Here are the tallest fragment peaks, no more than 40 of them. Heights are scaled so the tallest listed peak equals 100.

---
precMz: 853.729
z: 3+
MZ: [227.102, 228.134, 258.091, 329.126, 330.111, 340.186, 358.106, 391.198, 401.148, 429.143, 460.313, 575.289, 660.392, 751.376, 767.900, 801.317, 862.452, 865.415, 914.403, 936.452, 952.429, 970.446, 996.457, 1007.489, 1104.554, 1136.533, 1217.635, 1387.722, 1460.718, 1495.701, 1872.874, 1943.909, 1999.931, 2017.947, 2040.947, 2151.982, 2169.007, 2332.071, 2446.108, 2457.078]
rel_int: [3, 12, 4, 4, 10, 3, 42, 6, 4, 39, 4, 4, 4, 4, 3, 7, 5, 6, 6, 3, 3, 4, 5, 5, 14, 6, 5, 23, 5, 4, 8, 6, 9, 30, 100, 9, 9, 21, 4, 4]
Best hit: C[Pyro-carbamidomethyl]DVALPC[Carbamidomethyl]ATQNEINQSDAETLVK
Match probability: 40%
Competing matches: none
Precursor neutral mass: 2558.165 Da
Assignments: {"329.13": "internal-PC[Carbamidomethyl]A", "330.11": "a3", "358.11": "b3", "401.15": "a4", "429.14": "b4", "460.31": "y4", "660.39": "y6", "862.45": "y8", "952.43": "y17-NH3++", "1104.55": "y10", "1217.64": "y11", "1460.72": "y13", "1999.93": "y18-H2O", "2017.95": "y18"}

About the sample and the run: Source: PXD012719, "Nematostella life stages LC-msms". The sample material stems from Nematostella vectensis. The digestion used trypsin. Spectrometer: Q Exactive. Peaks come from MaxQuant's processed lists, in which most multiply charged fragments are given as 1+.